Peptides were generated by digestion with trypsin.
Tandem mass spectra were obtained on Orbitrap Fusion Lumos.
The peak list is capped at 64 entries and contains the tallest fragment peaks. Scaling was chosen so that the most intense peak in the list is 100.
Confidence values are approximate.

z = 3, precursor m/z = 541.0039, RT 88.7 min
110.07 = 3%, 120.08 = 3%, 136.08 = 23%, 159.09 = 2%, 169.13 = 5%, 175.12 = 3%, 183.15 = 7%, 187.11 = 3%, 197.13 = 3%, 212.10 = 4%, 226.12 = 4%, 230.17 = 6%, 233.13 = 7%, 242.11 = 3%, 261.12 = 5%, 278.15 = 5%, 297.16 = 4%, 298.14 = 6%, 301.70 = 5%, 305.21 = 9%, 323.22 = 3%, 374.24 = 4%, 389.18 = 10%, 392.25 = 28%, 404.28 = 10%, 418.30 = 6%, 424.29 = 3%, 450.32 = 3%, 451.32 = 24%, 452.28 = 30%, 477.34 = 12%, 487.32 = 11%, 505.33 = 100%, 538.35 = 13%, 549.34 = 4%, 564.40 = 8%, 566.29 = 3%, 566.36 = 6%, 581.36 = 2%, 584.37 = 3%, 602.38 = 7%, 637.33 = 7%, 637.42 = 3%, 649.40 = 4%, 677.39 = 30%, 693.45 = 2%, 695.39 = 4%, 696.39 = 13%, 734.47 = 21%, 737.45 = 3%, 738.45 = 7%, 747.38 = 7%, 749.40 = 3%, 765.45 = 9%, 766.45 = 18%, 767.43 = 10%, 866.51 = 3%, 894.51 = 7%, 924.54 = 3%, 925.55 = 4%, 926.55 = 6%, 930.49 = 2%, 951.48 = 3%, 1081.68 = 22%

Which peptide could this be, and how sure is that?
[+304.2071]-FPQPIPVSK[+304.2071], confident

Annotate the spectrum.
677.39 -> b3+, 452.28 -> b1+, 451.32 -> y1+, 734.47 -> y4+, 538.35 -> y2+, 305.21 -> whole tag, 649.40 -> a3+, 549.34 -> b2+, 637.42 -> y3+, 120.08 -> immonium F